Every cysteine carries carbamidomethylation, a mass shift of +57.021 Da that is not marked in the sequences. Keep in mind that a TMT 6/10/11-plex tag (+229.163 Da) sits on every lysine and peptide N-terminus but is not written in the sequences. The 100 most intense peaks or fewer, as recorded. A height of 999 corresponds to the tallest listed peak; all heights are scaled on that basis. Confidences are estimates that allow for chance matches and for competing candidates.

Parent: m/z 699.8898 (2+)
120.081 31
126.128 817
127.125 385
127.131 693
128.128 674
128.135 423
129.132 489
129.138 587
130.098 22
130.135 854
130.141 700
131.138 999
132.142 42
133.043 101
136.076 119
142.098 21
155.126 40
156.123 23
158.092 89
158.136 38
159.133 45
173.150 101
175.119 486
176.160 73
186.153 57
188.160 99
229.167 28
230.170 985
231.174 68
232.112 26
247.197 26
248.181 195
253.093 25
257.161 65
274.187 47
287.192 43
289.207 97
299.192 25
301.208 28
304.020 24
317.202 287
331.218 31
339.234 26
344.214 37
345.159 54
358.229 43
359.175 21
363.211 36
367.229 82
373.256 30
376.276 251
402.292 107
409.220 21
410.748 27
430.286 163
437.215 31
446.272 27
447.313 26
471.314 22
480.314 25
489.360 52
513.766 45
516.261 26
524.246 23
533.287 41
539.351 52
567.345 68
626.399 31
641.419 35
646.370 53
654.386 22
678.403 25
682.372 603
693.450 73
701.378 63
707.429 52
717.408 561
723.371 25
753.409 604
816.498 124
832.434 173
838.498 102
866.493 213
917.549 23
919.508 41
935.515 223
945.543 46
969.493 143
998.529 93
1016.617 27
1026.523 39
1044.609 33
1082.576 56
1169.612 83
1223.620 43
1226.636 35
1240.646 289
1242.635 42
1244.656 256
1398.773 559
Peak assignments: 126.128: tag reporter | 127.125: tag reporter | 127.131: tag reporter | 128.128: tag reporter | 128.135: tag reporter | 129.132: tag reporter | 129.138: tag reporter | 130.135: tag reporter | 130.141: tag reporter | 131.138: tag reporter | 132.142: tag reporter 13C | 133.043: imm C(cam) | 158.092: y1-NH3 | 175.119: y1 | 230.170: whole tag | 231.174: whole tag 13C | 253.093: int. HD | 257.161: y2-NH3 | 274.187: y2 | 289.207: a1 | 317.202: b1 | 345.159: int. AIC | 359.175: int. CVV | 373.256: y3 | 402.292: a2 | 430.286: b2 | 437.215: int. IHDA | 513.766: b7^2 | 516.261: y4-NH3 | 533.287: y4 | 539.351: a3 | 567.345: b3 | 646.370: y5 | 682.372: b4 | 717.408: y6 | 753.409: b5 | 832.434: y7 | 838.498: a6 | 866.493: b6 | 969.493: y8 | 998.529: a7 | 1026.523: b7 | 1082.576: y9 | 1398.773: precursor
Proposed peptide: SIHDAICVVR (50%); else SLHDALCVVR (50%)
The sequence fits with Ile and with Leu.
Neutral mass: 1397.765 Da

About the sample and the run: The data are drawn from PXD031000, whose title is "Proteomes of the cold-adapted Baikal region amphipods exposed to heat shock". Conditions of this sample: organism: Eulimnogammarus verrucosus; material: whole body; mixed conditions: heat shock (24.6 °C, 24 h), control 6 °C before and after exposition, pooled reference. The peptides come from proteins digested with trypsin. Source instrument: Q Exactive. The peak lists were processed by MaxQuant, which moves fragments of known charge to their 1+ m/z.